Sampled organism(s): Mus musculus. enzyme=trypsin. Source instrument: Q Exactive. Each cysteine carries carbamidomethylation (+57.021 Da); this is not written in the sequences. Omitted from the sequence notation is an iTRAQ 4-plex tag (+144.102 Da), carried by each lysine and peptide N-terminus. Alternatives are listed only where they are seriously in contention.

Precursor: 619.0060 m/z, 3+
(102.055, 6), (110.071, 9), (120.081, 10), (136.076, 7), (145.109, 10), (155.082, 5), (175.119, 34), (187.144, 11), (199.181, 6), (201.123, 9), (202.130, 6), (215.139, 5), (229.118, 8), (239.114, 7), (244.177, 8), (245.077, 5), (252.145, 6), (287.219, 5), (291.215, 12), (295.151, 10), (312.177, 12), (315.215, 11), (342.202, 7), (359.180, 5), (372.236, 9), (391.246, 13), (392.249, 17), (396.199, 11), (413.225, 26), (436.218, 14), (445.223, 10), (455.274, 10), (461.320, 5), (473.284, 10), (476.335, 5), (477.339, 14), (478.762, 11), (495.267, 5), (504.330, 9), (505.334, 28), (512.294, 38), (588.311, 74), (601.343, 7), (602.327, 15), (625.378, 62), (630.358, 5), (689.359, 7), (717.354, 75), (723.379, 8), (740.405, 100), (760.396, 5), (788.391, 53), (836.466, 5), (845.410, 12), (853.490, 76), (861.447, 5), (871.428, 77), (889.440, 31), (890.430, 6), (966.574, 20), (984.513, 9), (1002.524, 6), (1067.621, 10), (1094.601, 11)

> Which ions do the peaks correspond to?
mz,ion
175.119,y1 +R
312.177,y2 +H
413.225,y3 +T
512.294,y4 +V
625.378,y5 +I
740.405,y6 +D
853.490,y7 +I
966.574,y8 +I
1067.621,y9 +T
202.130,b1 +G
315.215,b2 +I
372.236,b3 +G
473.284,b4 +T
588.311,b5 +D
717.354,b6 +E
788.391,b7 +A
889.440,b8 +T
1002.524,b9 +I
295.151,y2-NH3
396.199,y3-NH3
495.267,y4-NH3
723.379,y6-NH3
836.466,y7-NH3
455.274,b4-H2O
871.428,b8-H2O
984.513,b9-H2O
287.219,a2
689.359,a6
760.396,a7
861.447,a8
187.144,int(TI-CO)
201.123,int(VT)
215.139,int(TI)
229.118,int(ID)
239.114,int(TH)
245.077,int(DE)
342.202,int(IID)
102.055,imm. E
110.071,imm. H
145.109,tag ion

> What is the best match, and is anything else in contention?
GIGTDEATIIDIVTHR
Chance of being right: 99%

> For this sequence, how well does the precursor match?
Theory gives m/z 619.0062; the error is then -0.4 ppm.

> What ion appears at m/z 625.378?
The signal at m/z 625.378 corresponds to y5, namely the last 5 residues (IVTHR), charge 1+.

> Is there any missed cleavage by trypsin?
No site was missed.